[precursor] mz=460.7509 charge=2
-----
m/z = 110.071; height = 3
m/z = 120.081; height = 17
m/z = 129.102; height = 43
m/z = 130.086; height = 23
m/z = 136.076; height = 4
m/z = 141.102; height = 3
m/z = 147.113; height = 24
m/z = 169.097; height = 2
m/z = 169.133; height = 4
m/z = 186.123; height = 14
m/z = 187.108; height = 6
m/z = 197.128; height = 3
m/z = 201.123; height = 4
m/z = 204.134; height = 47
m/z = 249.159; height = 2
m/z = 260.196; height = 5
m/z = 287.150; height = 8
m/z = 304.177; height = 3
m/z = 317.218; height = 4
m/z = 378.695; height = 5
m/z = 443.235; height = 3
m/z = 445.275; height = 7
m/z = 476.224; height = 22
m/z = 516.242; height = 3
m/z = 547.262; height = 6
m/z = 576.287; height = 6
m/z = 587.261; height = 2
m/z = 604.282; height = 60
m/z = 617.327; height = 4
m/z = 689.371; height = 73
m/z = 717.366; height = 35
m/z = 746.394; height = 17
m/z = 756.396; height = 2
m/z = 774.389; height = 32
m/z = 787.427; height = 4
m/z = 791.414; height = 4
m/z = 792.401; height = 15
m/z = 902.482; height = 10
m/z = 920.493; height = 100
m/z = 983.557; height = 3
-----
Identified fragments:
147.113: y1 +K
204.134: y2 +G
317.218: y3 +L
445.275: y5 +AG
617.327: y7 +GD
304.177: b2 +FR
476.224: b4 +GD
547.262: b5 +A
604.282: b6 +G
717.366: b7 +L
774.389: b8 +G
129.102: y1-H2O
130.086: y1-NH3
186.123: y2-H2O
187.108: y2-NH3
756.396: y8-NH3
287.150: b2-NH3
587.261: b6-NH3
378.695: b8-H2O++
576.287: a6
689.371: a7
746.394: a8
920.493: p
120.081: Imm-F
Hits:
1. FRGDAGLGK: 0.99
Monoisotopic mass: 919.4876 Da | Precursor error: -0.3 ppm | Intensity explained: 88% | Bonds covered: 6 of 8 | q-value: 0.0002

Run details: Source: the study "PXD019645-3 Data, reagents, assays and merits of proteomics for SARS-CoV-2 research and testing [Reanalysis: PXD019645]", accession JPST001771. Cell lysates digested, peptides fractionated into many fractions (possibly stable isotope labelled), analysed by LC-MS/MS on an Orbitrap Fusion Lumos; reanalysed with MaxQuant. Conditions of this sample: material: cells. Enzyme: trypsin. For these measurements the instrument was Orbitrap Fusion Lumos.